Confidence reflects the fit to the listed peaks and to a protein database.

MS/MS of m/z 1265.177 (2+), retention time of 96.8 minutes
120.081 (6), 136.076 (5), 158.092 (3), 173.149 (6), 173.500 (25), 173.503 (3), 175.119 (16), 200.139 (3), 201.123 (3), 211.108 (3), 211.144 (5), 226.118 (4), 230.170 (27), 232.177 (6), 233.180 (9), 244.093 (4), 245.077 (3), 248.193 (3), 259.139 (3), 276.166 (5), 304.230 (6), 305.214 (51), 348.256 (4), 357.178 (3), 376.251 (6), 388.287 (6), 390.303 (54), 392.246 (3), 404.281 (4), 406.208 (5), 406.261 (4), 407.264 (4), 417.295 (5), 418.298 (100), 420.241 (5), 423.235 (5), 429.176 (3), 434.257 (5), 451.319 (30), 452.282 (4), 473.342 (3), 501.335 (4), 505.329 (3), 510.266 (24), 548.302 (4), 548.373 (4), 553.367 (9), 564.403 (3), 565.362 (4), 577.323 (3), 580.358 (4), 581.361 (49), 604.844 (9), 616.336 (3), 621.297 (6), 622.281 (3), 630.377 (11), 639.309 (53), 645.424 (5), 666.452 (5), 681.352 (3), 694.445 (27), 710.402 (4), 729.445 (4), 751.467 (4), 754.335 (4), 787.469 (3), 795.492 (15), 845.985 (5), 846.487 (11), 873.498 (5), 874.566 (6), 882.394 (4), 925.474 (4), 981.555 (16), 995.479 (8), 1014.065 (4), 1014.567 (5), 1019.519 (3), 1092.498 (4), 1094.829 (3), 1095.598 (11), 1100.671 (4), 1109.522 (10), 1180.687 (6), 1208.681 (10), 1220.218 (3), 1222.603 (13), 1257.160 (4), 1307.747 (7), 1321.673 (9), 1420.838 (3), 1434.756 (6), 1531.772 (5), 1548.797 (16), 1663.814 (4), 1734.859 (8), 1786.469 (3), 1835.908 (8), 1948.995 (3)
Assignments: y1 = 175.119 | y2 = 276.166 | y3 = 423.235 | y4 = 510.266 | y5 = 639.309 | y6 = 754.335 | y7 = 882.394 | y8 = 995.479 | y9 = 1109.522 | y10 = 1222.603 | y11 = 1321.673 | y12 = 1434.756 | y13 = 1548.797 | y14 = 1663.814 | y15 = 1734.859 | y16 = 1835.908 | y17 = 1948.995 | b1 = 418.298 | b2 = 581.361 | b3 = 694.445 | b4 = 795.492 | b6 = 981.555 | b7 = 1095.598 | b8 = 1208.681 | b9 = 1307.747 | b10 = 1420.838 | y1-NH3 = 158.092 | y2-NH3 = 259.139 | y3-NH3 = 406.208 | y5-H2O = 621.297 | y5-NH3 = 622.281 | y9-NH3 = 1092.498 | y13-NH3 = 1531.772 | a1 = 390.303 | a2 = 553.367 | a3 = 666.452 | a8 = 1180.687 | int. QD = 244.093 | int. DE = 245.077 | int. LQD = 357.178 | F immonium = 120.081 | Y immonium = 136.076 | intact tag = 305.214
Suggested sequence: (tmtpro)-IYLTADNLVLNLQDESFTR (firm)
Intensity explained: 65% | Backbone bonds with an ion: 18 of 18 | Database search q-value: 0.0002 | From protein: Prohibitin-2 (Phb2, Q5XIH7) | Position in protein: 271-289 | Measured neutral mass: 2528.339 Da

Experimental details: The sample material stems from Rattus norvegicus. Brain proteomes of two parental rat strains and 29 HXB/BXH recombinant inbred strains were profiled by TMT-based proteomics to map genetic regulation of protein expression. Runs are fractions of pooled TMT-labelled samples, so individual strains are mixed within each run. Recorded for this sample: material: whole brain. Enzymatic digestion was performed using trypsin. Spectra were recorded on Orbitrap Fusion using HCD fragmentation.